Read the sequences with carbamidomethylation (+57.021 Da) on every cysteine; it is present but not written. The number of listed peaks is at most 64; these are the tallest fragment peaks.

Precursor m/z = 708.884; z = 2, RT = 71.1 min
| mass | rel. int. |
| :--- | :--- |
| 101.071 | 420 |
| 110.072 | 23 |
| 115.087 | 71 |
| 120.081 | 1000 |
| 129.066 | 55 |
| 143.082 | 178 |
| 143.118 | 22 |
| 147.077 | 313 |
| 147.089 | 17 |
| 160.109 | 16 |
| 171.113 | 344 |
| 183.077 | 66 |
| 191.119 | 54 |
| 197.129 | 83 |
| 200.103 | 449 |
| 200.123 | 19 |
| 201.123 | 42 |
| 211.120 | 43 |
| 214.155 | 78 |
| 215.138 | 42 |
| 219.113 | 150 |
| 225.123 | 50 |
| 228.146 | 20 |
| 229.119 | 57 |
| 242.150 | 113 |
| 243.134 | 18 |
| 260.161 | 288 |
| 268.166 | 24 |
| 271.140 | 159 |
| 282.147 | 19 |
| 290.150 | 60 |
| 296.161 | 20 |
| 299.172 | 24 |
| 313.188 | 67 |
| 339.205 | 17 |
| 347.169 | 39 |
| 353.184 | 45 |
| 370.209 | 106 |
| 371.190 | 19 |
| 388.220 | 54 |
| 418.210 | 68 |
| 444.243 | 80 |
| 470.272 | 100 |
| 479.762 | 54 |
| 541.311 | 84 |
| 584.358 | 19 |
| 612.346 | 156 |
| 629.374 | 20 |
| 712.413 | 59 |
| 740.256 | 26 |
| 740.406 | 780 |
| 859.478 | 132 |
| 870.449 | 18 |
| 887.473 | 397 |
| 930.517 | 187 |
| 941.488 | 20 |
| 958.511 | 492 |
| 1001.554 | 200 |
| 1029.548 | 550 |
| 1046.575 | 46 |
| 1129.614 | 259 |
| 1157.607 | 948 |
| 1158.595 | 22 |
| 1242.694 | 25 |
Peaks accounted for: 147.08 = y2, 260.16 = y3, 388.22 = y4, 228.15 = b2, 470.27 = b4, 541.31 = b5, 612.35 = b6, 740.41 = b7, 887.47 = b8, 444.24 = b8++, 958.51 = b9, 479.76 = b9++, 1029.55 = b10, 1157.61 = b11, 129.07 = y2-H2O, 242.15 = y3-H2O, 370.21 = y4-H2O, 371.19 = y4-NH3, 211.12 = b2-NH3, 870.45 = b8-NH3, 941.49 = b9-NH3, 712.41 = a7, 859.48 = a8, 930.52 = a9, 1001.55 = a10, 1129.61 = a11, 115.09 = int. AA-CO, 143.08 = int. AA, 143.12 = int. LG-CO, 171.11 = int. LG, 191.12 = int. FA-CO, 200.10 = int. AQ, 215.14 = int. LE-CO, 219.11 = int. FA, 225.12 = int. LE-H2O, 243.13 = int. LE, 271.14 = int. AAQ, 290.15 = int. FAA, 299.17 = int. QLG, 313.19 = int. AQL, 347.17 = int. AQF, 418.21 = int. AAQF, 101.07 = immonium Q, 120.08 = immonium F
Peptide call: ARLEAAQFAAQLGA
Reliability: very strong, 99%
Modifications: none
Calculated monoisotopic mass: 1415.7521 Da
Explained intensity: 93%
Backbone bonds with an ion: 10 of 13
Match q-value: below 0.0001
Precursor neutral mass: 1415.753 Da
Order taken from the database: A1-R2, L3-E4, G13-A14

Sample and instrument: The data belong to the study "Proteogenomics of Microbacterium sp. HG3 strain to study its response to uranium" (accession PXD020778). Organism(s): Microbacterium sp. Experimental condition: strain: HG3. Peptides were produced with trypsin as the protease. Measured on Q Exactive HF.